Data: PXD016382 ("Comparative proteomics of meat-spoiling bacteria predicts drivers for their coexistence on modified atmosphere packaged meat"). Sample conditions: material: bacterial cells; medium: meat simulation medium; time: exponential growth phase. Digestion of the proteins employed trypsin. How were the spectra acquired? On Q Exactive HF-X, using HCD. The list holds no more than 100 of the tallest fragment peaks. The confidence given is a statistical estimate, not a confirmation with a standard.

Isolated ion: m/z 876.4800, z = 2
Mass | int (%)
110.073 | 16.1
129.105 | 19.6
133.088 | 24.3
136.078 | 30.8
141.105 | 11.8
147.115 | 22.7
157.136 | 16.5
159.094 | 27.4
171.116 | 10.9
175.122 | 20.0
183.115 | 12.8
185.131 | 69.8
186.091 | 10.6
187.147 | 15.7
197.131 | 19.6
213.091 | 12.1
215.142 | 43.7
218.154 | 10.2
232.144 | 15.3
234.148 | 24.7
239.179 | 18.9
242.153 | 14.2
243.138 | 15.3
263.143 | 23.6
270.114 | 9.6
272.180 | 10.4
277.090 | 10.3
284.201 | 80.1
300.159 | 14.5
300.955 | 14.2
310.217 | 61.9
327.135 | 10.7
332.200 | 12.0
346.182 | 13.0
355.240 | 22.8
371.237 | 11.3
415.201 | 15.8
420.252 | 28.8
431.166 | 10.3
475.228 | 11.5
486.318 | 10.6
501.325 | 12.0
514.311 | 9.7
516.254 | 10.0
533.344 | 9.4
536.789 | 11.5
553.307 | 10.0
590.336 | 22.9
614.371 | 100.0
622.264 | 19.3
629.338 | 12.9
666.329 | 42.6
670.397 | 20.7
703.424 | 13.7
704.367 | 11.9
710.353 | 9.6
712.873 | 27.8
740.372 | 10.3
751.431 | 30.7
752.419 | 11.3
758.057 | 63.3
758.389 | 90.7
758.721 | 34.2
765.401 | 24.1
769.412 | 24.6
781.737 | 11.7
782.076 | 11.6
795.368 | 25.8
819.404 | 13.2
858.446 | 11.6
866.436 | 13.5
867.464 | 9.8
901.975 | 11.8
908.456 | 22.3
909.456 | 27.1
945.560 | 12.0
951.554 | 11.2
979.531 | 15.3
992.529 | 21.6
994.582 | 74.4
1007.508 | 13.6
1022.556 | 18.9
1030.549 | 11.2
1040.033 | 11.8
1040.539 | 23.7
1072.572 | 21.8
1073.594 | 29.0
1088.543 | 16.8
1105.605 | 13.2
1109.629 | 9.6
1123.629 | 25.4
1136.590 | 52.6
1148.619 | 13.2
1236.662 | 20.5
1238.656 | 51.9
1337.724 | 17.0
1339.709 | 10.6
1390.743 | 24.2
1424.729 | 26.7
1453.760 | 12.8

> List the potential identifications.
#1 LTLWDEPVQHISVSK	99%

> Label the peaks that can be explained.
imm. H 110.073; y1-H2O 129.105; y1 147.115; imm. W 159.094; a2 187.147; b2-H2O 197.131; b2 215.142; y2 234.148; b3-H2O 310.217; internal-LWD 415.201; y4 420.252; internal-WDE 431.166; a4 486.318; b4 514.311; internal-TLWD 516.254; y10-H2O++ 553.307; b5 629.338; y6 670.397; y12++ 712.873; b6-H2O 740.372; b6 758.389; y13++ 769.412; y9 994.582; y10 1123.629; y11 1238.656; y12 1424.729

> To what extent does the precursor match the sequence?
Error +11.4 ppm vs. calculated m/z 876.4700.

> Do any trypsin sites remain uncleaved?
No site was missed.

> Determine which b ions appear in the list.
b2, b4, b5 and b6.